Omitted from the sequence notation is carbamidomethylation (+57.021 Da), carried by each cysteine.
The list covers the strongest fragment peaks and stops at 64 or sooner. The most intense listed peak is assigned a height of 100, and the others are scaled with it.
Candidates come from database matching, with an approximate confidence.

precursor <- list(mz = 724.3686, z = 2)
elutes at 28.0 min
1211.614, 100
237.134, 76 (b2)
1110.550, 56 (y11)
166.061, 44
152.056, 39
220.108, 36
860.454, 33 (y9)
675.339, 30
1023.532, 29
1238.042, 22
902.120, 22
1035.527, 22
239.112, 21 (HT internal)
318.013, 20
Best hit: VHTSYGQATAVTGR, 90%
Modifications: none; Calculated mass: 1446.7215 Da; Precursor mass error: +0.8 ppm; Share of listed intensity explained: 34%; Bond coverage: 3 of 13; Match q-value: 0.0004

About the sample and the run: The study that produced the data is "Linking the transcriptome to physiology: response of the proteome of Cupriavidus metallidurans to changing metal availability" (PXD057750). The sample material stems from Cupriavidus metallidurans CH34. Conditions of this sample: medium: Tris-buffered mineral salt medium with sodium gluconate. The digesting enzyme was trypsin. Measured on Orbitrap Exploris 480 (HCD).